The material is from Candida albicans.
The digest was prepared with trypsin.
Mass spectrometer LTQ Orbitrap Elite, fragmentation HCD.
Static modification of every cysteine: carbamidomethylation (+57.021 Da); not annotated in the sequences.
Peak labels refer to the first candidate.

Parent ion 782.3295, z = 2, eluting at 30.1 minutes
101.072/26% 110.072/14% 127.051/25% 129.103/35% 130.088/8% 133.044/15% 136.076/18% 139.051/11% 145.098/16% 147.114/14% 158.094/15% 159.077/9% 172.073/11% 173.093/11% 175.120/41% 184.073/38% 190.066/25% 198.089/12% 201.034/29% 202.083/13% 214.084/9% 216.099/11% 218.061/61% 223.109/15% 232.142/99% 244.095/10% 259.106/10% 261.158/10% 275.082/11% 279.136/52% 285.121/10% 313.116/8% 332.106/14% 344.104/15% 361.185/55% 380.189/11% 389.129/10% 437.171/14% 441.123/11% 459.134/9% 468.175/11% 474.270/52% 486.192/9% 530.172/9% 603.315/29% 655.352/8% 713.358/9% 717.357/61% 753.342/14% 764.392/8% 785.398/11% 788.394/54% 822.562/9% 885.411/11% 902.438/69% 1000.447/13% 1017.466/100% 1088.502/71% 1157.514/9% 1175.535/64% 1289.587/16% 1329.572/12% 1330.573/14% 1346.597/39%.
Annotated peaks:
- 175.120: y1 +R
- 232.142: y2 +G
- 361.185: y3 +E
- 474.270: y4 +L
- 603.315: y5 +E
- 717.357: y6 +N
- 788.394: y7 +A
- 902.438: y8 +N
- 1017.466: y9 +D
- 1088.502: y10 +A
- 1175.535: y11 +S
- 1289.587: y12 +N
- 1346.597: y13 +G
- 218.061: b2 +GC
- 275.082: b3 +G
- 389.129: b4 +N
- 158.094: y1-NH3
- 885.411: y8-NH3
- 1000.447: y9-NH3
- 1329.572: y13-NH3
- 459.134: b5-NH3
- 530.172: b6-NH3
- 190.066: a2
- 159.077: internal-SA
- 172.073: internal-GN
- 184.073: internal-NS-H2O
- 202.083: internal-NS
- 216.099: internal-NE-CO
- 244.095: internal-NE
- 259.106: internal-GNS
- 332.106: internal-CGN
- 133.044: imm(C(cam))
- 1330.573: y13-NH3 M+1
Best candidate: GCGNSADNANELEGR [0.99]
Molecular formula: C58H94N22O27S | Share of listed intensity explained: 70% | Protein match: Tyrosine specific protein phosphatases domain-containing protein (CAALFM_C500750CA, A0A1D8PN11) | Location: 87-101 | Taxon: Candida albicans | Residues whose order the peaks leave open: G1-C2